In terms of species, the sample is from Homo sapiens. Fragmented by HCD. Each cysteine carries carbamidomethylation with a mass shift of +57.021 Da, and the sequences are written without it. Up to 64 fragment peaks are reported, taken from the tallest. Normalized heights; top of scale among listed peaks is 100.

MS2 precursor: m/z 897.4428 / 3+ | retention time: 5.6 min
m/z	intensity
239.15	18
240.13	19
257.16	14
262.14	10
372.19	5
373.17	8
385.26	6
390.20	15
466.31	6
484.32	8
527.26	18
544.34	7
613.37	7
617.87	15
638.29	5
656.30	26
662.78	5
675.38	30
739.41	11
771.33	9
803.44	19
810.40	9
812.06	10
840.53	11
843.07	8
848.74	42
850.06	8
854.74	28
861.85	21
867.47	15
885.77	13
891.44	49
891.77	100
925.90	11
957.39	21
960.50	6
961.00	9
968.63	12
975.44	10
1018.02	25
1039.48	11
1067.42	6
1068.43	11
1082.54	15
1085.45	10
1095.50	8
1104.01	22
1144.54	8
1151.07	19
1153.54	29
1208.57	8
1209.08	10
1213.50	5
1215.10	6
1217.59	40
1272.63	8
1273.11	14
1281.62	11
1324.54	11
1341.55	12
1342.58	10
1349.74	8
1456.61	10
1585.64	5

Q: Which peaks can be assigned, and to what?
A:
262.14	y2
390.20	y3
527.26	y4
656.30	y5
771.33	y6
957.39	y8
1085.45	y9
1213.50	y10
1341.55	y11
1456.61	y12
1585.64	y13
861.85	y14++
925.90	y15++
975.44	y16++
1039.48	y17++
1104.01	y18++
1153.54	y19++
1217.59	y20++
812.06	y20+++
1281.62	y21++
854.74	y21+++
257.16	b2
385.26	b3
484.32	b4
613.37	b5
840.53	b7
968.63	b8
617.87	b10++
675.38	b11++
739.41	b12++
803.44	b13++
867.47	b14++
960.50	b16++
1018.02	b17++
1082.54	b18++
1151.07	b19++
1215.10	b20++
372.19	y3-H2O
373.17	y3-NH3
638.29	y5-H2O
1068.43	y9-NH3
1324.54	y11-NH3
662.78	y11-NH3++
1095.50	y18-NH3++
1144.54	y19-H2O++
1209.08	y20-NH3++
1273.11	y21-NH3++
239.15	b2-H2O
240.13	b2-NH3
466.31	b4-H2O
544.34	b9-H2O++
891.44	parent-H2O+++
891.77	parent-NH3+++
961.00	b16++ isotope

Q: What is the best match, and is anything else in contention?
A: KQKVEKVKHEDQQQGEDEHQDK
Chance of being right: 99%